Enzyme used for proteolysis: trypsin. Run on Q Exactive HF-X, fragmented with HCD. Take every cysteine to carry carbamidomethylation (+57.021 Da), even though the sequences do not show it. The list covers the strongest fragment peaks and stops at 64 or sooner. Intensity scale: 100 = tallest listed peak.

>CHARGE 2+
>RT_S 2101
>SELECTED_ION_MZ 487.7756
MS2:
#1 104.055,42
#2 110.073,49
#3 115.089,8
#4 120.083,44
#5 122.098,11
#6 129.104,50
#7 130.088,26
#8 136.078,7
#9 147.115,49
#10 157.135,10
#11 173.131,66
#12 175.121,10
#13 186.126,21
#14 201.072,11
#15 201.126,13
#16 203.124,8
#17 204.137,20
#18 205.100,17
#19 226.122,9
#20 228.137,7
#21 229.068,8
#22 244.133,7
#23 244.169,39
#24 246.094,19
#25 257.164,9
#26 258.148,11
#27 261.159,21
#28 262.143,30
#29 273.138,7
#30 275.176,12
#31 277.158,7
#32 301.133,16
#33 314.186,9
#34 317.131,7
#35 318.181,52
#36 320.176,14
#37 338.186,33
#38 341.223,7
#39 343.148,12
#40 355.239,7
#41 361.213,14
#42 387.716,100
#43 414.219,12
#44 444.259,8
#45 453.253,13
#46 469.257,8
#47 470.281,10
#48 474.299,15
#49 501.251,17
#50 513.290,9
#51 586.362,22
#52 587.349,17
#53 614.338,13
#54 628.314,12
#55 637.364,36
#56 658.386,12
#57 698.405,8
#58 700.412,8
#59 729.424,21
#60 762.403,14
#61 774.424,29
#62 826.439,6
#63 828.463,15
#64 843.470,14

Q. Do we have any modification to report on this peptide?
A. No reportable modification.

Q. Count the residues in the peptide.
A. It contains 8 residues.

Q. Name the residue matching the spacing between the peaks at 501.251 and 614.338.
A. gap=113.087; residue=leucine or isoleucine (L/I); residue mass=113.084

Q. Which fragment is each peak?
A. 110.073 H immonium, 129.104 y_1-H2O, 130.088 y_1-NH3, 136.078 Y immonium, 147.115 y_1, 173.131 a_2, 201.126 b_2, 244.133 y_2-H2O, 262.143 y_2, 273.138 internal HY-CO, 277.158 internal YL, 301.133 internal HY, 320.176 b_3-H2O, 338.186 b_3, 361.213 y_3, 387.716 y_6++, 414.219 internal LHY, 444.259 y_7++, 474.299 y_4, 501.251 b_4, 513.290 internal HYLV, 614.338 b_5, 637.364 y_5, 774.424 y_6

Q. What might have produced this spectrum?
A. SLHYLVDK, 99%

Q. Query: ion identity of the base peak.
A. Ion: y_6++. m/z: 387.716. Corresponds to the last 6 residues (HYLVDK), charge 2+.